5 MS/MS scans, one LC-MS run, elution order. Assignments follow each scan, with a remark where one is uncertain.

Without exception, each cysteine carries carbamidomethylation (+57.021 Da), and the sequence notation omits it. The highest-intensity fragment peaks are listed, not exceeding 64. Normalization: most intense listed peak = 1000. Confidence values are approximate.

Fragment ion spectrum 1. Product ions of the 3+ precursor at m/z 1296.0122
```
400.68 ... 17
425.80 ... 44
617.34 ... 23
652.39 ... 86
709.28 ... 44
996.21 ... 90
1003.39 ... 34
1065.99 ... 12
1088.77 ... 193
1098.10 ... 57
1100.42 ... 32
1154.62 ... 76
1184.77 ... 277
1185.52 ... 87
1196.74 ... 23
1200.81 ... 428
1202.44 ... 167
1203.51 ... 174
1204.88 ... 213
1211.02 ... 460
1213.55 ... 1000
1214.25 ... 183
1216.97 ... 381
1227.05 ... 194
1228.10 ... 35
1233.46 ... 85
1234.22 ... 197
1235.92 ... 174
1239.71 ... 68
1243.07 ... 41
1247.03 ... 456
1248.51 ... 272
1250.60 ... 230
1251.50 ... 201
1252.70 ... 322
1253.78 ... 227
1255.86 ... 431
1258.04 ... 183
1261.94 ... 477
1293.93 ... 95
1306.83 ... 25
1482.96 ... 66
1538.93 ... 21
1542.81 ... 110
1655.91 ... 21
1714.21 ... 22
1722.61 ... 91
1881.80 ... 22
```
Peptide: no peptide assigned

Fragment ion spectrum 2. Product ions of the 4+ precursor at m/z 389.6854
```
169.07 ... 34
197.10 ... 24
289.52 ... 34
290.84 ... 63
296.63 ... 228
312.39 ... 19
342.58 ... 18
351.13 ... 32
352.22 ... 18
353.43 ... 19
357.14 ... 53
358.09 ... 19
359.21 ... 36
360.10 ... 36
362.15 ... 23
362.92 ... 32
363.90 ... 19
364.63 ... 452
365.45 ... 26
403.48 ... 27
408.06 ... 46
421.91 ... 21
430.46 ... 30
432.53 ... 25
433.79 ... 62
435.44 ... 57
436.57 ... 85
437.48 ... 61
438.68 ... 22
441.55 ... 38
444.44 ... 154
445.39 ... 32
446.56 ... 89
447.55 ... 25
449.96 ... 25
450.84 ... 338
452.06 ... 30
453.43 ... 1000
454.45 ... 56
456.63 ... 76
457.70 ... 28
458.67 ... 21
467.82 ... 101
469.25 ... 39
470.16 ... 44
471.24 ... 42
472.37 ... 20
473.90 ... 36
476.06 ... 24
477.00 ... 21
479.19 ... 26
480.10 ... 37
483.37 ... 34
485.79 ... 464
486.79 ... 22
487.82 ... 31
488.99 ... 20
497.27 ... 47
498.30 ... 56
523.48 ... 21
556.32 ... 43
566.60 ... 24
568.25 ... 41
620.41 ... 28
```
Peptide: no peptide assigned

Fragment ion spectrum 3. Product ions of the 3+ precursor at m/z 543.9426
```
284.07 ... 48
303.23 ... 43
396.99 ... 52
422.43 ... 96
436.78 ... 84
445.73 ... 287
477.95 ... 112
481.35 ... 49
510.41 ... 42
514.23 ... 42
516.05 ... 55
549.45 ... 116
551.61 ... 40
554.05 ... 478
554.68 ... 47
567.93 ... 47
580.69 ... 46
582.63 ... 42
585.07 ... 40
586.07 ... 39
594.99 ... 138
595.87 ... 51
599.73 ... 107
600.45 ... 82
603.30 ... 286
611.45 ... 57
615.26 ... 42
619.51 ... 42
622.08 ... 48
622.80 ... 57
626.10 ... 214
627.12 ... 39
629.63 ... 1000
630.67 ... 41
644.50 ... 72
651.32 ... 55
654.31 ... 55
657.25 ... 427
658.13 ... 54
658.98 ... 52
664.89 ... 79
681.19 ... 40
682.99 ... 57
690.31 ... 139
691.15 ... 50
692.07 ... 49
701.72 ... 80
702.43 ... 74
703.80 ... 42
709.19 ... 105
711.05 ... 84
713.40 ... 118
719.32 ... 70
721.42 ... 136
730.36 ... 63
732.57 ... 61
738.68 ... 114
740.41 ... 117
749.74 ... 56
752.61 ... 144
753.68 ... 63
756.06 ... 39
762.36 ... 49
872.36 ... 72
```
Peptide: unassigned

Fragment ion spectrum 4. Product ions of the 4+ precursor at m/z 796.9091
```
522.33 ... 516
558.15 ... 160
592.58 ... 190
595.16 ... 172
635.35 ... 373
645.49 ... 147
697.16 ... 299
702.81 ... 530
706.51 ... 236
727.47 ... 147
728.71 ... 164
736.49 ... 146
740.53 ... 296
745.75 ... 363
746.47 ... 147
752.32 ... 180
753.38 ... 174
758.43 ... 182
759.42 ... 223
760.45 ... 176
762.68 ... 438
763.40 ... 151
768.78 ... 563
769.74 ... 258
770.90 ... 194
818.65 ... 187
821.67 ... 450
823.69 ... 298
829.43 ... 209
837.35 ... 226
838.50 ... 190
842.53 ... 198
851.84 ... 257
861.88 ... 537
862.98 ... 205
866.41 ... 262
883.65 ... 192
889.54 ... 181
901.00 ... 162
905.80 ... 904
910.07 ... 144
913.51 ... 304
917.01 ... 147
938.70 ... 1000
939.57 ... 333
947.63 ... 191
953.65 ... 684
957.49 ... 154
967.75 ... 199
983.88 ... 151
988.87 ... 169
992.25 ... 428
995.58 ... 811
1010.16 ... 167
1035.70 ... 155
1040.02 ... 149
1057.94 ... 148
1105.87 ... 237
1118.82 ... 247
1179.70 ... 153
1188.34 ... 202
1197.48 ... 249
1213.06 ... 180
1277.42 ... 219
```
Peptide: none found

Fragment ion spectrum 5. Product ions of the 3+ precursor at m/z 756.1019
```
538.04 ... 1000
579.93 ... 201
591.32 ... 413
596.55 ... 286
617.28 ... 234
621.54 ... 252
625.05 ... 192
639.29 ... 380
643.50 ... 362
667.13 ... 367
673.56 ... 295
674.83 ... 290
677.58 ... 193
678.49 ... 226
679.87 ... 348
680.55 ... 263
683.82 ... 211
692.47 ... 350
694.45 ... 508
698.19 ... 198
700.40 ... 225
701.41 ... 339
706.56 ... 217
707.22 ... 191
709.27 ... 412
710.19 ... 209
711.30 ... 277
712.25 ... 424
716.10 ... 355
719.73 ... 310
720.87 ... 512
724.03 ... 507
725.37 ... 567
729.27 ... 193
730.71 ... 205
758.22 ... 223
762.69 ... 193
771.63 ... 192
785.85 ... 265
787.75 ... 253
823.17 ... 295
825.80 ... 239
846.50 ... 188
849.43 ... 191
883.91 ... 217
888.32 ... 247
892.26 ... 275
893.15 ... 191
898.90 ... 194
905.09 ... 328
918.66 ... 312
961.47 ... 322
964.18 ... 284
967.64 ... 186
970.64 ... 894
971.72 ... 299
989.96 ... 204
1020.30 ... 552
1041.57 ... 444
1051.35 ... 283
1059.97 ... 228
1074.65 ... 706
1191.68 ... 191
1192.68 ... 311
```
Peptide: no peptide assigned

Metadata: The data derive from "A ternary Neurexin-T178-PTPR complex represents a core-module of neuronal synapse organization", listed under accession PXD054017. The study covers Mus musculus and Rattus norvegicus. Enzyme: trypsin. Fragment ions were generated by CID. Expect fragment mass errors of up to 0.5 m/z.